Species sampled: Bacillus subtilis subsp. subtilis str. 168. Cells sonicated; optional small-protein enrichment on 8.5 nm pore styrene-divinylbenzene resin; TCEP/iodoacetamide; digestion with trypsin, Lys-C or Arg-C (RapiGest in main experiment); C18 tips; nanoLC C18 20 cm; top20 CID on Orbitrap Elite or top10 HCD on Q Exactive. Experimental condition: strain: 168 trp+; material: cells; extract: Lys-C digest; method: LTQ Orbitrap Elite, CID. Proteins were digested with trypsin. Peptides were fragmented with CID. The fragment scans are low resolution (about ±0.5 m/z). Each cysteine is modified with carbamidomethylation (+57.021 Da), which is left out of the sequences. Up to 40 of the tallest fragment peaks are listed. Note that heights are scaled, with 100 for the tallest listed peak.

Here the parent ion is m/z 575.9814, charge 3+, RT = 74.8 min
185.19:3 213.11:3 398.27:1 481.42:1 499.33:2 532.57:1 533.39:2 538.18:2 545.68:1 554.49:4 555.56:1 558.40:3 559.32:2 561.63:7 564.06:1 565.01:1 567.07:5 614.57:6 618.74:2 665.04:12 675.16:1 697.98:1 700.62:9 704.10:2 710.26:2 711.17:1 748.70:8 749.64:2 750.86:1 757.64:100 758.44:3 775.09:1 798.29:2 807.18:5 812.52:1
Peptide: IVNATGPWVDQLREK
Confidence: 90%
PTMs: none | Elemental formula: C77H124N22O23 | Monoisotopic mass: 1724.9210 Da | Bonds covered: 5 of 14 | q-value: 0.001 | Protein match: Aerobic glycerol-3-phosphate dehydrogenase (glpD, P18158)
Annotated peaks:
185.19 a2
213.11 b2
614.57 y10 2+
665.04 y11 2+
700.62 y12 2+
757.64 y13 2+
807.18 y14 2+